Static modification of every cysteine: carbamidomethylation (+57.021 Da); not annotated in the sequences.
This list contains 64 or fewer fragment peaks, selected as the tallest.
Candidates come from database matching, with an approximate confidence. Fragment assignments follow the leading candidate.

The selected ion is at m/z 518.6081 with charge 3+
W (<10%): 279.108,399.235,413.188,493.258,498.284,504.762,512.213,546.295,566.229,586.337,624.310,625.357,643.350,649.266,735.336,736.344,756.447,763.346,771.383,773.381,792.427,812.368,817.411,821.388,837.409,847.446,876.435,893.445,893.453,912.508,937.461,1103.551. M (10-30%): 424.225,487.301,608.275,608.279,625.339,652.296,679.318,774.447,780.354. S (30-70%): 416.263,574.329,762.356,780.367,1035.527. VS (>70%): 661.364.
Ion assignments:
- 416.263: y4
- 487.301: y5
- 574.329: y6
- 661.364: y7
- 774.447: y8
- 493.258: b4
- 608.279: b5
- 679.318: b6
- 780.367: b7
- 893.445: b8
- 399.235: y4-NH3
- 643.350: y7-H2O
- 756.447: y8-H2O
- 762.356: b7-H2O
- 763.346: b7-NH3
- 876.435: b8-NH3
Best candidate: IHNQDATLSSAGALR - 0.99
Modifications: none; Theoretical neutral mass: 1552.7958 Da; Precursor error: +4.3 ppm; Matched intensity: 64%; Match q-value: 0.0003; Residues the ladder does not order: I1-Q4, G12-R15

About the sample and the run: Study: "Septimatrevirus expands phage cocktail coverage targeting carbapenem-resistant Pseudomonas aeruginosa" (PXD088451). Digestion of the proteins employed trypsin. What were the spectra measured on? timsTOF HT.